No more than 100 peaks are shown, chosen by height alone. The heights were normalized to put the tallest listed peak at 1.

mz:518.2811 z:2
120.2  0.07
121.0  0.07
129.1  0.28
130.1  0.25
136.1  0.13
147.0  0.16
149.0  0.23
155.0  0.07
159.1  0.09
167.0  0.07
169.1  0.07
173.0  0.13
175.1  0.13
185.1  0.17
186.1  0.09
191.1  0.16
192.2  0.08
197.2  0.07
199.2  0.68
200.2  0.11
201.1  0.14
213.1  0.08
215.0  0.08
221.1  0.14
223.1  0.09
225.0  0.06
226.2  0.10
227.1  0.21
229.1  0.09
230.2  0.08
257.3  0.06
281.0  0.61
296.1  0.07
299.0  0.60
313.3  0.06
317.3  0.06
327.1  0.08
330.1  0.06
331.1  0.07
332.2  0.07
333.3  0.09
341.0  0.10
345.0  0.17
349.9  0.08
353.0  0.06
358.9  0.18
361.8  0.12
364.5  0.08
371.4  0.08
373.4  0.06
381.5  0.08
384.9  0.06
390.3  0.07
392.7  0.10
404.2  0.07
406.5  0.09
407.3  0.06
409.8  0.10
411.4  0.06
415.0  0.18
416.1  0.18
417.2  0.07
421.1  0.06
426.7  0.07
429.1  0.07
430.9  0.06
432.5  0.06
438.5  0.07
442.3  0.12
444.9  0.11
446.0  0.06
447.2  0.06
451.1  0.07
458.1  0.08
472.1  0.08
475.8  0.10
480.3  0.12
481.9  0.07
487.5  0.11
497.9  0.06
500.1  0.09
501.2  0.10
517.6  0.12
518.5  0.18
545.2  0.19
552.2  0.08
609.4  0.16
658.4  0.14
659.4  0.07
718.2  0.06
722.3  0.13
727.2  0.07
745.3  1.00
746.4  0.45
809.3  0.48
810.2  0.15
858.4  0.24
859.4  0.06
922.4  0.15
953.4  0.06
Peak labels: nothing assigned
Possible sequences: unassigned

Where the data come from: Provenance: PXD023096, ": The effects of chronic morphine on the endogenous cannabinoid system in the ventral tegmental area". Sample origin: Rattus norvegicus. Sample conditions: strain: Sprague Dawley; material: ventral tegmental area tissue; extract: RIPA lysate, SDS-PAGE in-gel trypsin digest. The mass spectrometer used for acquisition was Orbitrap Fusion Lumos. MS2 resolution: low (0.5 m/z tolerance).